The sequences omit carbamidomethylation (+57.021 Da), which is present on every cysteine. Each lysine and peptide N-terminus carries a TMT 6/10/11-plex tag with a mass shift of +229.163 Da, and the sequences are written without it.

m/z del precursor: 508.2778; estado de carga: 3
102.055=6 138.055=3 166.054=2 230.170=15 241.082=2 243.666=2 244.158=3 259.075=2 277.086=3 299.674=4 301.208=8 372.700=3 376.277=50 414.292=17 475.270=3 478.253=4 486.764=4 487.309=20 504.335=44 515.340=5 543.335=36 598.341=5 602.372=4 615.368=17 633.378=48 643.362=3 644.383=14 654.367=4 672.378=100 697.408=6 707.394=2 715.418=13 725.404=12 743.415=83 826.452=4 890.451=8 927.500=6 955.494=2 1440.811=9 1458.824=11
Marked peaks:
y1 +K: 376.277
y2 +Q: 504.335
y3 +E: 633.378
b1 +A: 301.208
b2 +L: 414.292
b3 +E: 543.335
b4 +E: 672.378
b5 +A: 743.415
b6 +M[+15.9949]: 890.451
y2-NH3: 487.309
y2-NH3²⁺: 244.158
y3-H2O: 615.368
b4-H2O: 654.367
b5-H2O: 725.404
b6-CH4SO: 826.452
b7-CH4SO: 955.494
a3: 515.340
a4: 644.383
a5: 715.418
internal-M[+15.9949]E-H2O: 259.075
internal-M[+15.9949]E: 277.086
imm E: 102.055
tag ion: 230.170
Best match: ALEEAM[+15.9949]EQK [near certain]
Theoretical neutral mass: 1521.8114 Da
Error: +0.1 ppm
Share of listed intensity explained: 87%
Bonds covered: 8 of 8
From protein: Myosin-9 (Myh9, Q8VDD5)
Protein positions: 1484-1492
Protein's organism: Mus musculus

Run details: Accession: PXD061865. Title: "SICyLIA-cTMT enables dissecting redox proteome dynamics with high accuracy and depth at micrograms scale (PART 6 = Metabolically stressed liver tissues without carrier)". This one is from Mus musculus. This study develops SICyLIA-TMT, which labels reduced and reversibly oxidized cysteines with light and heavy iodoacetamide and multiplexes samples with TMT, to quantify cysteine oxidation and protein levels together. This part measures liver tissue from leptin-deficient obese ob/ob mice and lean wild-type mice without a carrier channel, with all samples mixed in one TMT set. Experimental condition: strain: C57BL/6J background; material: liver; tmt channels: wild type and ob/ob mouse livers. Enzyme used for proteolysis: trypsin. Spectra from Orbitrap Fusion Lumos. Charge deconvolution was applied to those fragments whose charge was readable.